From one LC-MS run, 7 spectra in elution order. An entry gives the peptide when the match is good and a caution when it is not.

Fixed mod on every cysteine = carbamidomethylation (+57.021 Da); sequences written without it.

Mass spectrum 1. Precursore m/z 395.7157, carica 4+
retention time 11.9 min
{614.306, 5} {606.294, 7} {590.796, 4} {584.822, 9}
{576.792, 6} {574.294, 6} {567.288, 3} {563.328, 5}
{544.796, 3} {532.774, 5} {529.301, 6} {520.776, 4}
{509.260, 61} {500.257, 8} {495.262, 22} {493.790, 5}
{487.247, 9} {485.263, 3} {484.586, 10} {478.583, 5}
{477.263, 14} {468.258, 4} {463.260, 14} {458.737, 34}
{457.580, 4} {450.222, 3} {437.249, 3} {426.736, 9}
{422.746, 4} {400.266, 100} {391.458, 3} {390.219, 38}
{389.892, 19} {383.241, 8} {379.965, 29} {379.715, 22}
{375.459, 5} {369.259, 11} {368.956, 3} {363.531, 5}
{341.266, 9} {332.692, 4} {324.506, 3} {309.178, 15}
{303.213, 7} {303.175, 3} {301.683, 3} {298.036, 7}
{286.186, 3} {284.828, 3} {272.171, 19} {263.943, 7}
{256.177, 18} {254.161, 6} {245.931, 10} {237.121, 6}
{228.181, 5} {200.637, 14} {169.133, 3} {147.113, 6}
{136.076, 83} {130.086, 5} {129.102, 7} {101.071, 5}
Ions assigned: y1 147.113, y2 303.213, y3 400.266, y3++ 200.637, y4 563.328, y5++ 332.692, y7++ 468.258, y8++ 532.774, y9++ 606.294, b2 256.177, b3 369.259, b7++ 458.737, b8++ 509.260, b9++ 590.796, b11+++ 478.583, y1-H2O 129.102, y1-NH3 130.086, y2-NH3 286.186, y3-NH3 383.241, y9-CH4SO++ 574.294, b7-NH3++ 450.222, b8-H2O++ 500.257, a2 228.181, a3 341.266, precursor-CH4SO++++ 379.715, precursor-NH3++++ 391.458, internal PR 254.161, imm Y 136.076, precursor-CH4SO++++ isotope 379.965
What it could be:
1. RVIM[+15.9949]ERDTYPRK (0.99)
Chemical formula: C67H114N22O20S
Precursor mass error: +2.3 ppm
Residues the ladder does not order: R1-V2, R6-D7

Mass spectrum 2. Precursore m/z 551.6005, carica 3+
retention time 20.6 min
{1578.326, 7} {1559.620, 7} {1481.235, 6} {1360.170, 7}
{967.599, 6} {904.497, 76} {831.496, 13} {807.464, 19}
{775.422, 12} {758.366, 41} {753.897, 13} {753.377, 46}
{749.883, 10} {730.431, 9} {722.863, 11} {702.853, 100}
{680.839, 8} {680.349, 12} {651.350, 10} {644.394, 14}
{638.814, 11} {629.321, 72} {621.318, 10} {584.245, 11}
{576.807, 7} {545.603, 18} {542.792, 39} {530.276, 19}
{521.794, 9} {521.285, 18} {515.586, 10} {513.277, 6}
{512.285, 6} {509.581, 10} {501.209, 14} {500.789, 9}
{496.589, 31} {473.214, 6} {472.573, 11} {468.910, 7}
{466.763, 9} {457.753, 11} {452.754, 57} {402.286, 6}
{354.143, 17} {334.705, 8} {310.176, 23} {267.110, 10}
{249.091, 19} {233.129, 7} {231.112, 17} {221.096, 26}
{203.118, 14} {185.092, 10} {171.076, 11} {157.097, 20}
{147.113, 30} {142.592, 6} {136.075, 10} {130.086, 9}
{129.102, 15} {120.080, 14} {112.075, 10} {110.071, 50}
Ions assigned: y1 147.113, y7 904.497, y7++ 452.754, y8++ 521.285, y10++ 629.321, y11++ 702.853, y12++ 753.377, b2 249.091, y1-H2O 129.102, y1-NH3 130.086, b2-CH4SO 185.092, a2 221.096, precursor-H2O+++ 545.603, internal EH 267.110, internal SEH 354.143, internal FSEH 501.209, imm H 110.071, imm F 120.080, imm Y 136.075
What it could be:
1. M[+15.9949]TFSEHPYNNLRK (0.99)
Chemical formula: C72H109N21O22S
Precursor mass error: +1.2 ppm
Residues the ladder does not order: S4-E5, P7-R12

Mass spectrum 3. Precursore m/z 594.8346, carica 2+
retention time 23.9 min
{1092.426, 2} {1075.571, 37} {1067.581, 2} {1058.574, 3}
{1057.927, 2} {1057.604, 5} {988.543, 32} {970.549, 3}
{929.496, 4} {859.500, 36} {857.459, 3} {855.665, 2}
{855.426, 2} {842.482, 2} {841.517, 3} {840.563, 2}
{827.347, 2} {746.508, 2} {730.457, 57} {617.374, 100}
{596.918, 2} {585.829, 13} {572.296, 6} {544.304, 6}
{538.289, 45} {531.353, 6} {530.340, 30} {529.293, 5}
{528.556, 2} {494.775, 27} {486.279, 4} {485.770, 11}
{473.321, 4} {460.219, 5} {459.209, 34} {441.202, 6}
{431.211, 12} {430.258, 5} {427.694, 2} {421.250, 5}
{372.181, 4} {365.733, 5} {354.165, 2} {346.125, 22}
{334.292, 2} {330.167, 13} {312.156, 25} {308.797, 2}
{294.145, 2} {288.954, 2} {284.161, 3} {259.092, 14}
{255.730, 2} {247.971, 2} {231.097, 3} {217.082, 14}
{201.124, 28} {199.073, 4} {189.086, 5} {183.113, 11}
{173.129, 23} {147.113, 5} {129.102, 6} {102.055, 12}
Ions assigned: y1 147.113, y4 473.321, y5 530.340, y6 617.374, y7 730.457, y7++ 365.733, y8 859.500, y8++ 430.258, y9 988.543, y9++ 494.775, y10 1075.571, y10++ 538.289, b2 201.124, b3 330.167, b4 459.209, b5 572.296, y1-H2O 129.102, y8-NH3 842.482, y8-H2O++ 421.250, y9-H2O++ 485.770, y10-H2O++ 529.293, b2-H2O 183.113, b3-H2O 312.156, b4-H2O 441.202, a2 173.129, a4 431.211, precursor-H2O++ 585.829, internal SE-CO 189.086, internal SE-H2O 199.073, internal SE 217.082, internal EE-CO 231.097, internal EE 259.092, internal SEE 346.125, imm E 102.055
What it could be:
1. LSEELSGGRLK (0.80)
2. LSEELSGGRIK (0.15)
The sequence fits with Ile and with Leu.

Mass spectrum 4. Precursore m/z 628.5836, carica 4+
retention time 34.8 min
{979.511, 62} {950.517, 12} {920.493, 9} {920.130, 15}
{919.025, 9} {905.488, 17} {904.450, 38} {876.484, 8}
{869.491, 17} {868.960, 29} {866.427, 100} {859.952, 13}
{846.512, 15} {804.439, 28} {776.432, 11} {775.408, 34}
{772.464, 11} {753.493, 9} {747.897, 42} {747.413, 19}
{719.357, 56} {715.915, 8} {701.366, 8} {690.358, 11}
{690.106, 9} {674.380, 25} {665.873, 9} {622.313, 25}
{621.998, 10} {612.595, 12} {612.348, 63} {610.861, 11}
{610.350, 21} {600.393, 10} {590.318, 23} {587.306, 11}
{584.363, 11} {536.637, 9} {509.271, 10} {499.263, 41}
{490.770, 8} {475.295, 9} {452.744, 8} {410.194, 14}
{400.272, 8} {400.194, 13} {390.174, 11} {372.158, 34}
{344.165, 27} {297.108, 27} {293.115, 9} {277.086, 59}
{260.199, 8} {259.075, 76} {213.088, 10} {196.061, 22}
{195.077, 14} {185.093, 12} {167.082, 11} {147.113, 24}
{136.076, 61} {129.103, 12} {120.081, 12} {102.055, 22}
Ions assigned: y1 147.113, y2 260.199, y10++ 610.350, y11++ 674.380, y12++ 747.897, y13++ 804.439, y14++ 868.960, b3 400.194, b4 499.263, b5 612.348, b6 775.408, b7 904.450, b8++ 509.271, y1-H2O 129.103, y14-H2O++ 859.952, a6 747.413, imm E 102.055, imm Y 136.076
What it could be:
1. RQDVLYELM[+15.9949]QTEVHHVRTLK (0.99)
Chemical formula: C109H179N33O33S
Precursor mass error: -0.4 ppm
Residues the ladder does not order: R1-D3, T11-T18

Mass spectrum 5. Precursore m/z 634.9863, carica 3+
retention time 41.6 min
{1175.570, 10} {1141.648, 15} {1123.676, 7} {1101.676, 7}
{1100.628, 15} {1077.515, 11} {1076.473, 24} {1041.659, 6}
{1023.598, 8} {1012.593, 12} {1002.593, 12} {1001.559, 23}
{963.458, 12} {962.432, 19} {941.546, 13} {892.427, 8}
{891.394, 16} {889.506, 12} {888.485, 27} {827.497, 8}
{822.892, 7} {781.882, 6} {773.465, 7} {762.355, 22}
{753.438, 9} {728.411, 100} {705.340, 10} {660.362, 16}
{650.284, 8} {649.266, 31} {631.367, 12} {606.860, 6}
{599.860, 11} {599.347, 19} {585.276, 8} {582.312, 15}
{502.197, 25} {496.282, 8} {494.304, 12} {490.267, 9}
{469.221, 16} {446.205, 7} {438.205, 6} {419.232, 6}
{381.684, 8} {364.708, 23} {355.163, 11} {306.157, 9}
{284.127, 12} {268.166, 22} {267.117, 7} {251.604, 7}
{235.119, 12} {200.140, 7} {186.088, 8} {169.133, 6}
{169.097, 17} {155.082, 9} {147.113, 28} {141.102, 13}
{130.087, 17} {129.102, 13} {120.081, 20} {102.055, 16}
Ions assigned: y1 147.113, y4 494.304, y5 631.367, y6 728.411, y6++ 364.708, b2 155.082, b3 284.127, b4 355.163, b5 502.197, b6 649.266, b7 762.355, b8 891.394, b9 962.432, b10 1076.473, b13++ 705.340, y1-H2O 129.102, y1-NH3 130.087, internal AN 186.088, internal PH 235.119, internal PHA 306.157, internal PHAY 469.221, imm E 102.055, imm F 120.081
What it could be:
1. PGEAM[+15.9949]FLEANVPHAYLK (0.99)
Chemical formula: C87H131N21O25S
Precursor mass error: +1.3 ppm
Residues the ladder does not order: P1-G2, A14-L16

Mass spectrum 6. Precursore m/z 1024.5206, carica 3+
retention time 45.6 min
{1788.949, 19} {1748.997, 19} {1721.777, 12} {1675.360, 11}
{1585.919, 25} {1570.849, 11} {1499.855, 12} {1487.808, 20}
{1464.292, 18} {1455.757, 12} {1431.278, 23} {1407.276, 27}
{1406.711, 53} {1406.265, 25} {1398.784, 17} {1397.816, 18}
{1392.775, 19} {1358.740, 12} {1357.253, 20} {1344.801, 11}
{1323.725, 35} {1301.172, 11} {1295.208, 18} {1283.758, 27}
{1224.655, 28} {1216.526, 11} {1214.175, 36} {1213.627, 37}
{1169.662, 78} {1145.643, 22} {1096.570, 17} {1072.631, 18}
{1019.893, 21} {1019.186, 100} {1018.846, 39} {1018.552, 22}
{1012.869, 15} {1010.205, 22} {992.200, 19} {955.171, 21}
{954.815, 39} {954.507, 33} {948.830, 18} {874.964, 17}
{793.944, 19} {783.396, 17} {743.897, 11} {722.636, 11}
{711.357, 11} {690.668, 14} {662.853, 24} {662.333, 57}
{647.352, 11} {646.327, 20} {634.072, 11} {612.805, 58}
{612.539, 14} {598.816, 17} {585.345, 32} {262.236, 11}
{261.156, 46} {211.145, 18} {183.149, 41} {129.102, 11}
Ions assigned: y2 261.156, y9 1072.631, y10 1169.662, y10++ 585.345, y15++ 874.964, y21++ 1213.627, b2 211.145, b6 646.327, b11++ 612.805, b12++ 662.333, y1-H2O 129.102, a2 183.149, precursor-NH3+++ 1018.846, precursor-NH3+++ isotope 1019.186
What it could be:
1. PLSNAYHELAQVYSTNNPSELRNLVNK (0.90)
Chemical formula: C134H211N39O44
Precursor mass error: -2.4 ppm
Residues the ladder does not order: P1-L2, S3-Y6, H7-Q11, Y13-N17, S19-V25, N26-K27

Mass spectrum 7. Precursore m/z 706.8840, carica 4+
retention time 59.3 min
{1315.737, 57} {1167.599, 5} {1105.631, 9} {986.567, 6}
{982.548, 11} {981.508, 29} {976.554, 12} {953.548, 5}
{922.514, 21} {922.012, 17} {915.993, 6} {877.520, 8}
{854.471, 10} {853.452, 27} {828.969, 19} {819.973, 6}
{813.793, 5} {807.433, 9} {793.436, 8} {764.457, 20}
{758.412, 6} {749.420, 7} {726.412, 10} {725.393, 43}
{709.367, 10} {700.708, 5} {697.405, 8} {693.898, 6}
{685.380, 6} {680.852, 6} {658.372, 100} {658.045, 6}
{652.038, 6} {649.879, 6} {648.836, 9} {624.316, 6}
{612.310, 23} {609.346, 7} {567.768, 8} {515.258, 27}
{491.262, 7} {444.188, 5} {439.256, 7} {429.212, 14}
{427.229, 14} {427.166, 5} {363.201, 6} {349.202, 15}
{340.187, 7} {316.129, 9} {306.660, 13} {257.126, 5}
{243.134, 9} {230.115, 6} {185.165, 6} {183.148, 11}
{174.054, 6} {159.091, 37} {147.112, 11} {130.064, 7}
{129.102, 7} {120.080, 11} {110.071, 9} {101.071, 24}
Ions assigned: y1 147.112, y7++ 439.256, y8 976.554, y11 1315.737, y11++ 658.372, y13++ 764.457, y14++ 828.969, y15++ 922.012, b5 515.258, b6 612.310, b6++ 306.660, b7 725.393, b7++ 363.201, b8 853.452, b8++ 427.229, b9 981.508, b9++ 491.262, b10 1167.599, y14-H2O++ 819.973, a2 129.102, internal EL 243.134, internal QQ 257.126, internal WE 316.129, internal PIE 340.187, internal WEL 429.212, internal QWE 444.188, imm Q 101.071, imm F 120.080, imm W 159.091, y15++ isotope 922.514
What it could be:
1. GVRSDPLQQWELVPIEVFEARQVK with an M+1 precursor (0.90)
Chemical formula: C128H203N35O37
Residues the ladder does not order: G1-D5, L12-V13, P14-E16, F18-V23

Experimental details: The biological source of the sample is Homo sapiens. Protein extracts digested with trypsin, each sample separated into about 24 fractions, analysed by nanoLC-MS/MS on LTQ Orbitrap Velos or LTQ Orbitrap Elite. Protein digestion was performed with trypsin. Fragmentation used: HCD.